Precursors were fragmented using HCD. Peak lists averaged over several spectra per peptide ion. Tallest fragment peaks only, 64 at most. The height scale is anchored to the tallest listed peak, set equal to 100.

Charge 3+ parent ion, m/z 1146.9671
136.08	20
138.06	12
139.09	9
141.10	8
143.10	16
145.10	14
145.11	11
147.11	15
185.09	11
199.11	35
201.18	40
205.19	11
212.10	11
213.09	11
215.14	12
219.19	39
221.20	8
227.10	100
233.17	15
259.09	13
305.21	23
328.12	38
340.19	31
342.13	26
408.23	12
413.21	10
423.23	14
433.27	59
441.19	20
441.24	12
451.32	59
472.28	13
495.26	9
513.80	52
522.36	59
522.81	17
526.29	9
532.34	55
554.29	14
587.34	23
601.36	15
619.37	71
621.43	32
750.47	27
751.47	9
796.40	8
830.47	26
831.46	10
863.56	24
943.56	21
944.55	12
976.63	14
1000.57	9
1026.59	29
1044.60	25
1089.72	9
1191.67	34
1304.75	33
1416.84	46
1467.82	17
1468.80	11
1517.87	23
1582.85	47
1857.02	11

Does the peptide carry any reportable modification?
Yes, this peptide carries an iTRAQ 8-plex tag on the N-terminus and an iTRAQ 8-plex tag on K25.

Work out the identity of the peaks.
136.08: immonium Y, 185.09: int SP, 199.11: int TP, 212.10: int PN, 213.09: int DP, 215.14: int LT, 227.10: int PE, 305.21: intact tag, 328.12: int PDD, 340.19: int PEI, 342.13: int DPE, 433.27: b1+, 441.24: int PEIT, 451.32: y1+, 522.36: y2+, 532.34: b2+, 554.29: int PDDLL, 601.36: b3-H2O+, 619.37: b3+, 621.43: y3+, 750.47: y4+, 751.47: y4+ M+1, 830.47: b5+, 863.56: y5+, 943.56: b6+, 944.55: b6+ M+1, 976.63: y6+, 1026.59: b7-H2O+, 1044.60: b7+, 1089.72: y7+, 1191.67: b8+, 1304.75: b9+, 1416.84: y10+, 1467.82: b10+, 1468.80: b10+ M+1, 1517.87: y11+, 1582.85: b11+, 1857.02: y14+

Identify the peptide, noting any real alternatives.
[+304.2054]-QVSPNLTFIYDPEITPDDLLLEVAK[+304.2054]
Est. probability: 99%
Competing matches: n/a

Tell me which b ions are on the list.
b1, b2, b3, b5, b6, b7, b8, b9, b10 and b11.

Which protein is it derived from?
Uncharacterized protein YjjI (yjjI, P37342), residues 182 to 206.

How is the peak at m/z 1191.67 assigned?
The peak at m/z 1191.67 is the ion b8+, which here means the first 8 residues (QVSPNLTF), charge 1+.